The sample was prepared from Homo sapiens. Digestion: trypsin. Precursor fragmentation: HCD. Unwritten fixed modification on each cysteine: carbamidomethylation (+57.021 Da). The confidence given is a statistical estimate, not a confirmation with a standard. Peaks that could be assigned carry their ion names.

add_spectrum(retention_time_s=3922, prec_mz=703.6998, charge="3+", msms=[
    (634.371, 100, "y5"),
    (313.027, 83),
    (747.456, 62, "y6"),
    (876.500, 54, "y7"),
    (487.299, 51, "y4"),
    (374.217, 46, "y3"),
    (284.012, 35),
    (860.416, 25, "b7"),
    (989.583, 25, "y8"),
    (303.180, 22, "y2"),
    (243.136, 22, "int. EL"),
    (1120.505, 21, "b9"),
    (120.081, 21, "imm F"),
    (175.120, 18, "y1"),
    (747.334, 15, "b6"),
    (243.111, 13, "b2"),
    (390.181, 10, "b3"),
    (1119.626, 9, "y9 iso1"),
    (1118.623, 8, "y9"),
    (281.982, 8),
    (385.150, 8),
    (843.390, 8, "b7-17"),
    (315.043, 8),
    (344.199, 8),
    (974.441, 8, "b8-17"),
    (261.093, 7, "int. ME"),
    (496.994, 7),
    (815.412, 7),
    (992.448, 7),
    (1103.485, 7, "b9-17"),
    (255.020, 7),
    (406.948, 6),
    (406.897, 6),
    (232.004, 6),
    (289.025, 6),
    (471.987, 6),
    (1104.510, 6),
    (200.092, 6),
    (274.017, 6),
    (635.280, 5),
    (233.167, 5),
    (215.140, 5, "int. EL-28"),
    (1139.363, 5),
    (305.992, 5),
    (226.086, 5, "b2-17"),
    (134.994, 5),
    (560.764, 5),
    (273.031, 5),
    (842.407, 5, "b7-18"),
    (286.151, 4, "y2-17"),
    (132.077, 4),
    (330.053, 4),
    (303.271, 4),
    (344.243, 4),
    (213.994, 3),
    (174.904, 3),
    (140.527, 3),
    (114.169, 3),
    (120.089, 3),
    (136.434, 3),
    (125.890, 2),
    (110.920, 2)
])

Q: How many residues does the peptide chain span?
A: Residue count: 17.

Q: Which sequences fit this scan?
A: NQFLDELMELEIFLAQR - 99%

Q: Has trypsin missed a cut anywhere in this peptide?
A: No.